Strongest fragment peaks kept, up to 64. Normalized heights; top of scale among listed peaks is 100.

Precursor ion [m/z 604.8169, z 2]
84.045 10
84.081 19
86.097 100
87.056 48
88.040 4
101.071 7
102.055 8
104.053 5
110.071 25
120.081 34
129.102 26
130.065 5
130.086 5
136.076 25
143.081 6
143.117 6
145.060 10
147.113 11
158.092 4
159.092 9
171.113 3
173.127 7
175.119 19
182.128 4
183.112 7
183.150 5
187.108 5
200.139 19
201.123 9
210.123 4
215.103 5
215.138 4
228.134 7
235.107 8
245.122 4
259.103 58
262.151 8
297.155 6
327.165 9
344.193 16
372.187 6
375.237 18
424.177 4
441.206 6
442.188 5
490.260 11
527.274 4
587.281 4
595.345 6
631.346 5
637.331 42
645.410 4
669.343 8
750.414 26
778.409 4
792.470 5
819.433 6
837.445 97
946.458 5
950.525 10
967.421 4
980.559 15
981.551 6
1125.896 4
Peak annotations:
175.119 y1 +R
262.151 y2 +S
375.237 y3 +I
490.260 y4 +D
637.331 y5 +F
750.414 y6 +I
837.445 y7 +S
950.525 y8 +I
145.060 b2 +SG
259.103 b3 +N
372.187 b4 +I
158.092 y1-NH3
245.122 y2-NH3
819.433 y7-H2O
441.206 b5-H2O
442.188 b5-NH3
344.193 a4
173.127 internal IS-CO
183.112 internal IS-H2O
200.139 internal NI-CO
201.123 internal IS
228.134 internal NI
86.097 Imm-L/I
87.056 Imm-N
88.040 Imm-D
120.081 Imm-F
Possible identities:
1. SGNISIFDISR (99%)
PTMs: none
Precursor error: -0.4 ppm
Intensity explained: 66%
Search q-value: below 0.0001
Residues the ladder does not order: S1-G2

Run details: Taxon: Arabidopsis thaliana. The sample: material: seedlings; time: 8 days growth, 6 h biotin labelling; medium: liquid medium; extract: streptavidin-purified biotinylated proteins, on-bead trypsin digest. Protease: trypsin. The spectra were recorded on Q Exactive Plus.